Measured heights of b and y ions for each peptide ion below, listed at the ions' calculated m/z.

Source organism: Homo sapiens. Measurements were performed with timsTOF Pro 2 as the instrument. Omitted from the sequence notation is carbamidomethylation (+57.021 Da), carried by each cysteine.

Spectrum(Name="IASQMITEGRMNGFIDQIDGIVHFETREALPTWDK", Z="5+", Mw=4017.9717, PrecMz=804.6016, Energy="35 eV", mz=np.array([400.219, 531.260, 544.282, 644.344, 646.320, 673.341, 746.875, 768.869, 864.939, 874.434, 946.953, 949.992, 959.483, 1007.505, 1064.047, 1128.076, 1185.590]), height=np.array([52, 100, 84, 35, 50, 67, 64, 80, 42, 35, 58, 70, 73, 72, 38, 62, 18]), assignment=["b4", "b5", "b10^2+", "b6", "y5", "y11^2+", "y12^2+", "b14^2+", "y14^2+", "b8", "b17^2+", "y16^2+", "y8", "y17^2+", "y18^2+", "y19^2+", "y20^2+"])

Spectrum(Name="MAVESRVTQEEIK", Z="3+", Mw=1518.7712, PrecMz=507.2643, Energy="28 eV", mz=np.array([203.085, 260.197, 431.196, 501.755, 518.282, 545.299, 609.820, 646.341, 659.354, 694.873, 747.388, 773.397, 846.457, 1089.590, 1131.546, 1260.589]), height=np.array([23, 34, 27, 16, 20, 35, 29, 20, 97, 100, 19, 18, 6, 13, 14, 17]), assignment=["b2", "y2", "b4", "b9^2+", "y4", "y9^2+", "y10^2+", "y5", "y11^2+", "y12^2+", "y6", "b7", "y7", "y9", "b10", "b11"])

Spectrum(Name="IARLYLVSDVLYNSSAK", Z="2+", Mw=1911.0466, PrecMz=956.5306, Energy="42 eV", mz=np.array([341.230, 392.214, 617.377, 669.320, 829.529, 881.473, 916.561, 1031.588, 1130.657, 1243.741, 1607.879]), height=np.array([83, 98, 94, 89, 77, 99, 100, 97, 50, 60, 75]), assignment=["b3", "y4", "b5", "y6", "b7", "y8", "b8", "b9", "b10", "b11", "b14"])

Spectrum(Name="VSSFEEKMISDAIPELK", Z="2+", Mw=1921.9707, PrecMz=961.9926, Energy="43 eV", mz=np.array([486.292, 785.440, 807.388, 938.429, 1116.597, 1244.692, 1437.693]), height=np.array([100, 66, 37, 88, 69, 86, 26]), assignment=["y4", "y7", "b7", "b8", "y10", "y11", "b13"])

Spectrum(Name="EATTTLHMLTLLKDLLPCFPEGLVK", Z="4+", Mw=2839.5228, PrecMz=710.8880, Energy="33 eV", mz=np.array([321.695, 395.229, 416.287, 523.771, 545.329, 580.313, 642.382, 727.408, 754.373, 789.451, 841.463, 871.500, 885.413, 898.005, 949.481, 998.498, 1026.547, 1046.534]), height=np.array([76, 66, 67, 64, 32, 45, 100, 40, 31, 39, 43, 26, 22, 30, 10, 31, 18, 28]), assignment=["y6^2+", "y7^2+", "y4", "y9^2+", "y5", "y10^2+", "y6", "b13^2+", "b7", "y7", "b15^2+", "y15^2+", "b8", "b16^2+", "y8", "b9", "b18^2+", "y9"])

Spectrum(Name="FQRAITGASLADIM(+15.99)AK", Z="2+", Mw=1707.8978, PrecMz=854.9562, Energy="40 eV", mz=np.array([432.235, 478.269, 593.296, 777.417, 845.463, 935.487, 1116.616, 1231.643]), height=np.array([53, 100, 70, 65, 63, 75, 61, 45]), assignment=["b3", "y4", "y5", "y7", "b8", "y9", "b11", "b12"])

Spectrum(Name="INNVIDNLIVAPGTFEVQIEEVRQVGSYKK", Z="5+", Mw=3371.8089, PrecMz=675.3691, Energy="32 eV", mz=np.array([341.200, 342.177, 441.246, 532.814, 554.330, 582.325, 597.336, 661.857, 669.357, 718.399, 782.428, 783.400, 831.962, 896.484, 965.553, 970.018, 1009.568, 1020.542, 1049.052, 1097.579, 1108.636, 1133.097, 1179.673, 1613.859]), height=np.array([26, 24, 11, 53, 41, 42, 48, 43, 34, 100, 31, 81, 47, 81, 43, 39, 20, 45, 48, 39, 45, 25, 23, 4]), assignment=["y6^2+", "b3", "b4", "y9^2+", "b5", "y5", "y10^2+", "y11^2+", "b6", "y12^2+", "y13^2+", "b7", "y14^2+", "b8", "y8", "y16^2+", "b9", "y17^2+", "y18^2+", "y19^2+", "b10", "y20^2+", "b11", "b29^2+"])

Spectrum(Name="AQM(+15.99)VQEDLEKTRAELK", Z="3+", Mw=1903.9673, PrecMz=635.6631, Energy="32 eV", mz=np.array([260.197, 347.138, 423.264, 446.207, 460.277, 544.327, 574.265, 666.362, 717.425, 723.356, 730.391, 779.925, 823.396, 853.443, 917.472, 1202.674, 1331.717]), height=np.array([21, 44, 32, 13, 13, 31, 26, 52, 18, 31, 30, 71, 29, 100, 32, 6, 15]), assignment=["y2", "b3", "y7^2+", "b4", "y4", "y9^2+", "b5", "y11^2+", "y6", "b12^2+", "y12^2+", "y13^2+", "b14^2+", "y14^2+", "y15^2+", "y10", "y11"])